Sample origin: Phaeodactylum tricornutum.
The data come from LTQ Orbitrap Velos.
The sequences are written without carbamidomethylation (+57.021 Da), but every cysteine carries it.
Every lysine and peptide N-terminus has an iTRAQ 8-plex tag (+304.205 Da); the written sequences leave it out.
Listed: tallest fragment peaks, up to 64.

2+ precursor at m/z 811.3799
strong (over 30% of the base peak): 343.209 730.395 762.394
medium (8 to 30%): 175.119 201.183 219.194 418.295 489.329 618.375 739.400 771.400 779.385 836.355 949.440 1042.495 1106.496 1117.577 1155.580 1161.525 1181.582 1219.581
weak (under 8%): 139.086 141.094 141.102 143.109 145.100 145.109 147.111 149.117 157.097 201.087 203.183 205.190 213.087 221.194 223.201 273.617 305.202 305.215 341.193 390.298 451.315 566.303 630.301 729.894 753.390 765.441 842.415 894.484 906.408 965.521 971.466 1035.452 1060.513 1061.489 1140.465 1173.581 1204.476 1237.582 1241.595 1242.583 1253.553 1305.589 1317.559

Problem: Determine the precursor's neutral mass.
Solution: Multiplying (m/z − 1.00728) by 2 gives a neutral mass of 1620.745 Da.

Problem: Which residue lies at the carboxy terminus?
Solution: Arginine, R.

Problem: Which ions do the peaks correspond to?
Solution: 175.12 (y1 +R), 343.21 (y3 +PA), 1204.48 (y10), 418.30 (b1 +L), 489.33 (b2 +A), 618.38 (b3 +E), 765.44 (b4 +F), 894.48 (b5 +E), 965.52 (b6 +A), 630.30 (y6-H3PO4), 906.41 (y8-H3PO4), 1035.45 (y9-H3PO4), 1106.50 (y10-H3PO4), 1140.47 (y10-CH4SO), 1181.58 (b8-H3PO4), 390.30 (a1), 762.39 (parent-H3PO4++), 779.39 (parent-CH4SO++), 305.22 (intact tag)

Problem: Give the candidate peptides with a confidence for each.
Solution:
1. LAEFEAM[Oxidation]S[Phospho]PAR: 99%

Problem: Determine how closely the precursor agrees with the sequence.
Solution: Compared with the calculated m/z (811.3836), the error amounts to -4.5 ppm.

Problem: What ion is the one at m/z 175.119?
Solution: m/z 175.119 = y1; the last residue (R), charge 1+.

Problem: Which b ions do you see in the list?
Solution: b1, b2, b3, b4, b5 and b6.